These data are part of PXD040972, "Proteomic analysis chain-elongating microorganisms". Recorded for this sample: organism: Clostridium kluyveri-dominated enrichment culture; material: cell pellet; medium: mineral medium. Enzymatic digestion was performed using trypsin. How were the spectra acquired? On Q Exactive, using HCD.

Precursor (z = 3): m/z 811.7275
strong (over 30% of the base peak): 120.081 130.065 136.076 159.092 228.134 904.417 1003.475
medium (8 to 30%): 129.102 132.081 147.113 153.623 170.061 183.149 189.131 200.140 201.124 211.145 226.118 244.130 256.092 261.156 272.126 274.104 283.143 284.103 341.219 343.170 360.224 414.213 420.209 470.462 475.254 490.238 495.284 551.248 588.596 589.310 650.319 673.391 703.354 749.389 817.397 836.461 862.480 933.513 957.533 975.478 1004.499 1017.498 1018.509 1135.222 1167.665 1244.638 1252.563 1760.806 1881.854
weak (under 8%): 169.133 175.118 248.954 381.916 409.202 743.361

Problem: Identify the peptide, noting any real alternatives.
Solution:
* RADFVNNWWNLINWEDVNK [99%]

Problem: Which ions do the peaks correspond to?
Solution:
147.113 y1+
261.156 y2+
360.224 y3+
475.254 y4+
904.417 y7+
1017.498 y8+
1244.638 y10+
343.170 b3+
490.238 b4+
589.310 b5+
703.354 b6+
817.397 b7+
409.202 b7++
1003.475 b8+
129.102 y1-H2O+
244.130 y2-NH3+
975.478 a8+
341.219 int NLI
414.213 int WNL
120.081 F immonium
159.092 W immonium
1018.509 y8+ 13C

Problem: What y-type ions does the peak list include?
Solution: y1, y2, y3, y4, y7, y8 and y10.

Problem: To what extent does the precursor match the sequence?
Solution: Calculation gives m/z 811.7293, hence an error of -2.3 ppm.